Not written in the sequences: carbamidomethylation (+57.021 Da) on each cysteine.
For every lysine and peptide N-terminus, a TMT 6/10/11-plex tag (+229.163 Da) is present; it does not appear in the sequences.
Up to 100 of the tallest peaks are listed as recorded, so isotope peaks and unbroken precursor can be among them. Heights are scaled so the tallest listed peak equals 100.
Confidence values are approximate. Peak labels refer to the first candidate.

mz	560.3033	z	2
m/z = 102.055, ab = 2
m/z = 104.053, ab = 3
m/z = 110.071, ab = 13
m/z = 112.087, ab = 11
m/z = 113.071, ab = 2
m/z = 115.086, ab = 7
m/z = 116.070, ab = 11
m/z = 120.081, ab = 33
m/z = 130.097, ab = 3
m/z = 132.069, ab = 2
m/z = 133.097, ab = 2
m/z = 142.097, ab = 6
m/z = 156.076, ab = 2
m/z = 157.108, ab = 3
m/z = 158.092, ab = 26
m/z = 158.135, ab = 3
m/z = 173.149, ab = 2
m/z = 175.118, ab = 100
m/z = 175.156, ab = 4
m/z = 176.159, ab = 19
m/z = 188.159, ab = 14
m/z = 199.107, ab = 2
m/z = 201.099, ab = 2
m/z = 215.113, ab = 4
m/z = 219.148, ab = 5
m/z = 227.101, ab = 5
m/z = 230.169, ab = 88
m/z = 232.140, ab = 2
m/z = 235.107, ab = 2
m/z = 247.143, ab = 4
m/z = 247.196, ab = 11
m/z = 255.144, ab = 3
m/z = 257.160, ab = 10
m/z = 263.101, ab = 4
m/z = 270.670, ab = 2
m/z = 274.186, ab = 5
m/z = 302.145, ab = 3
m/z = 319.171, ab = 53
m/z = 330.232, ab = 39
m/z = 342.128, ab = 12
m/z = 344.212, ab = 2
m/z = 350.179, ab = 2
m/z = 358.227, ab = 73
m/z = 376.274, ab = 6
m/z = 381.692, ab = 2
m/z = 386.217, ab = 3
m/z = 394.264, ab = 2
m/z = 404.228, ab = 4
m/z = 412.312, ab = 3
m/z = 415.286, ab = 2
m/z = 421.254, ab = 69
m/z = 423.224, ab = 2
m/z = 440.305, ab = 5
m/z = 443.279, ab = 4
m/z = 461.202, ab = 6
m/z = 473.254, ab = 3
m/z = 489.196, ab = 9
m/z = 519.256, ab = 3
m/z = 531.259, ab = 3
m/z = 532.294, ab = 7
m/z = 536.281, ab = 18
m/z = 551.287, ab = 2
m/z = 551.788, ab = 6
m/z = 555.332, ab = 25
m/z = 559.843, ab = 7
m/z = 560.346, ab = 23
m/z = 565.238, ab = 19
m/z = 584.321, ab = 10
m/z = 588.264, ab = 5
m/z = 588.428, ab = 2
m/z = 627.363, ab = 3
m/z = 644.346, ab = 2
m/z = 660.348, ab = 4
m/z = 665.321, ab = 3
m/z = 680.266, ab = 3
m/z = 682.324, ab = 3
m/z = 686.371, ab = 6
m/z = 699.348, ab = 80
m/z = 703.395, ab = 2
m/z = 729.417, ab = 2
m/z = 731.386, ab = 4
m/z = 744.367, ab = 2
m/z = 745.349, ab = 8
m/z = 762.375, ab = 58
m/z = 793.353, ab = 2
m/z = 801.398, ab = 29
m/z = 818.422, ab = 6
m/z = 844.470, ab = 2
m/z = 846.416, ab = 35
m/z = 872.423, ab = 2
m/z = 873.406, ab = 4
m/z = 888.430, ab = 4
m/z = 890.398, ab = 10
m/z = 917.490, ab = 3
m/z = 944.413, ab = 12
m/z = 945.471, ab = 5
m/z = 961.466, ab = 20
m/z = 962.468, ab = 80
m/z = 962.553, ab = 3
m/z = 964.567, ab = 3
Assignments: 175.118: y(1); 274.186: y(2); 421.254: y(3); 536.281: y(4); 665.321: y(5); 762.375: y(6); 381.692: y(6) 2+; 358.227: b(1); 584.321: b(3); 699.348: b(4); 846.416: b(5); 157.108: y(1)-H2O; 158.092: y(1)-NH3; 257.160: y(2)-NH3; 404.228: y(3)-NH3; 519.256: y(4)-NH3; 744.367: y(6)-H2O; 745.349: y(6)-NH3; 682.324: b(4)-NH3; 330.232: a(1); 818.422: a(5); 551.788: parent-NH3 2+; 199.107: int. PE-CO; 219.148: int. FV-CO; 227.101: int. PE; 235.107: int. DF-CO; 247.143: int. FV; 263.101: int. DF; 342.128: int. PED; 489.196: int. PEDF; 588.264: int. PEDFV; 102.055: imm(E); 112.087: imm(R-NH3); 120.081: imm(F); 230.169: intact tag
Suggested sequence: QPEDFVR, high
Modified residues: only the fixed ones | Chemical formula: C47[13C]4H79N12[15N]O15 | Calculated mass: 1118.5923 Da | Cleavages seen: 6 of 6 | Observed mass: 1118.592 Da | Residues whose order the peaks leave open: none

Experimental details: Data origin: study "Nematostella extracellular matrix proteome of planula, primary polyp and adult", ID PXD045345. The material is from Nematostella vectensis. The sample: material: decellularized mesoglea (extracellular matrix). The proteins underwent trypsin digestion. Recorded on Q Exactive.